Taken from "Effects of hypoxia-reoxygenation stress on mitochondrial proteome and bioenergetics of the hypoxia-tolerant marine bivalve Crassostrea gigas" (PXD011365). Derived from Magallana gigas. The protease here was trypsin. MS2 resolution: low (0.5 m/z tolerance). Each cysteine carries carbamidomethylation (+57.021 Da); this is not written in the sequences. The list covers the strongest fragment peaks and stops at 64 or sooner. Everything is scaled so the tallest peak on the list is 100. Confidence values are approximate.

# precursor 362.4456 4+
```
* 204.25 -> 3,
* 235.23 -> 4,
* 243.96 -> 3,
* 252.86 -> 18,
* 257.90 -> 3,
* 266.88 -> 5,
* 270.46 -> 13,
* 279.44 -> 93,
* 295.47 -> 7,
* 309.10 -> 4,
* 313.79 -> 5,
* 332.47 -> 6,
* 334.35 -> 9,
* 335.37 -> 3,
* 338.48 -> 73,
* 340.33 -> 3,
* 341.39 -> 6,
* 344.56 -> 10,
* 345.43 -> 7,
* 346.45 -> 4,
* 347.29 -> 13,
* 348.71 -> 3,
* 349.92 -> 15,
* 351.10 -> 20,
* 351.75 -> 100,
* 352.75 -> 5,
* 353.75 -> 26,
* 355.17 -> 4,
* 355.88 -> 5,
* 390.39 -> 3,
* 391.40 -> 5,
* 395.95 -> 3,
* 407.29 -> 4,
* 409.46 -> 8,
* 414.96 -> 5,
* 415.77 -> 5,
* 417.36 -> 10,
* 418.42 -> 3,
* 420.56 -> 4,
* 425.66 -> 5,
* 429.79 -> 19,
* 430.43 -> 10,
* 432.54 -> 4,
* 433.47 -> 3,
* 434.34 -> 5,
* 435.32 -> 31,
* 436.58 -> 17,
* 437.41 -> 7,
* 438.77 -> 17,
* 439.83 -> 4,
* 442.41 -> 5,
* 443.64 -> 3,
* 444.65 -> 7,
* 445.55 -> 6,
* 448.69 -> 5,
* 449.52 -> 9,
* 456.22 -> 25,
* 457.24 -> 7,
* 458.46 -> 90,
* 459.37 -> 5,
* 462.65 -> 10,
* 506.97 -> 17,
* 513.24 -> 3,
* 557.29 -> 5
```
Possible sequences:
1. YAVTPGGEDPKKGK (0.99)
Molecular formula: C64H103N17O21 | Precursor error: +1.3 ppm | Cleavages seen: 5 of 13 | Order taken from the database: Y1-V3, G7-D9, P10-K14
Peak assignments:
279.44  y5^2
334.35  b3
338.48  y10^3
429.79  y8^2
435.32  b4
458.46  y9^2
506.97  y10^2